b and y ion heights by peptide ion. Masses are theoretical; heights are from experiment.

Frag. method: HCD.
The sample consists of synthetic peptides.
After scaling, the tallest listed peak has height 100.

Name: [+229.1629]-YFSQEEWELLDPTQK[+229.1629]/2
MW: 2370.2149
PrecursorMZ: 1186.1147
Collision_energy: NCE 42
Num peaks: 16
376.276 46 y1
393.234 70 b1
504.334 27 y2
540.302 34 b2
605.382 15 y3
627.334 23 b3
702.435 100 y4
755.393 20 b4
817.462 7 y5
884.435 24 b5
930.546 3 y6
1013.478 26 b6
1043.630 2 y7
1199.557 8 b7
1328.600 10 b8
1441.684 2 b9

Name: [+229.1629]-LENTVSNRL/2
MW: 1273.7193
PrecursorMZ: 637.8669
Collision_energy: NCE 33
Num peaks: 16
132.102 3 y1
288.203 8 y2
343.254 57 b1
402.246 7 y3
472.297 48 b2
489.278 12 y4
572.320 100 b8++
586.340 21 b3
588.346 14 y5
687.387 44 b4
689.394 12 y6
786.456 49 b5
803.437 28 y7
873.488 16 b6
932.480 32 y8
987.531 10 b7

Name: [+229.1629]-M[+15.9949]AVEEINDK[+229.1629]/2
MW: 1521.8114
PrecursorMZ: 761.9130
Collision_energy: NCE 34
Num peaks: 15
376.276 100 y1
377.206 17 b1
448.243 10 b2
491.303 11 y2
547.311 10 b3
605.346 23 y3
676.354 8 b4
718.430 21 y4
805.396 10 b5
847.472 21 y5
918.480 5 b6
976.515 25 y6
1032.523 2 b7
1075.583 12 y7
1146.620 22 y8

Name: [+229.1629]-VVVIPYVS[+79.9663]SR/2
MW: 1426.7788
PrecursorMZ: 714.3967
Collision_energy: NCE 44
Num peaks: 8
175.119 42 y1
262.151 15 y2
329.239 83 b1
428.307 91 b2
527.375 100 b3
640.460 48 b4
737.512 1 b5
900.576 3 b6

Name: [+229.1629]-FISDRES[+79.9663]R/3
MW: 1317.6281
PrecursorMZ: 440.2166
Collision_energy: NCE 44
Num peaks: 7
175.119 28 y1
377.239 100 b1
424.745 6 b5++
489.266 2 b6++
490.323 25 b2
577.355 8 b3
692.382 10 b4

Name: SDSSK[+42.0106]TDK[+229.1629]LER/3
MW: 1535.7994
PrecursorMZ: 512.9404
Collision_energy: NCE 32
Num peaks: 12
175.119 8 y1
203.066 31 b2
290.098 5 b3
304.162 4 y2
387.755 17 y4++
417.246 5 y3
445.269 19 y5++
495.793 78 y6++
580.845 43 y7++
624.361 48 y8++
667.878 100 y9++
725.391 10 y10++

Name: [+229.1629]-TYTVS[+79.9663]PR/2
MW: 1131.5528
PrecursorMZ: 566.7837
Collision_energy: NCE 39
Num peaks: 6
175.119 72 y1
272.172 100 y2
331.218 19 b1
494.281 18 b2
595.329 35 b3
694.397 13 b4

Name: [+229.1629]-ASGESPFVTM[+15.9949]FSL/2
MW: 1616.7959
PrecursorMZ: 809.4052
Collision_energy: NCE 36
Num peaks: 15
132.102 3 y1
219.134 12 y2
301.207 10 b1
366.202 7 y3
388.239 7 b2
445.261 8 b3
513.238 2 y4
574.303 44 b4
614.285 1 y5
661.335 100 b5
758.388 4 b6
905.457 97 b7
1004.525 41 b8
1105.573 12 b9
1252.608 3 b10

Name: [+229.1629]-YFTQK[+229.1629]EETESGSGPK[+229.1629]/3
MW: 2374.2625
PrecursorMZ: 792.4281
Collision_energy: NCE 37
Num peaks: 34
237.168 3 y2++
376.276 35 y1
393.234 94 b1
473.328 78 y2
530.350 77 y3
540.302 47 b2
563.837 30 b5++
617.382 42 y4
628.358 49 b6++
641.350 28 b3
674.403 57 y5
692.879 71 b7++
743.403 37 b8++
761.435 100 y6
769.408 24 b4
803.938 21 y11++
807.924 58 b9++
851.440 27 b10++
867.967 13 y12++
879.951 21 b11++
890.478 33 y7
918.491 42 y13++
923.467 24 b12++
951.978 23 b13++
991.526 55 y8
992.025 44 y14++
1000.504 6 b14++
1120.568 28 y9
1126.666 5 b5
1249.611 24 y10
1255.709 7 b6
1384.751 6 b7
1606.869 3 y11
1614.842 5 b9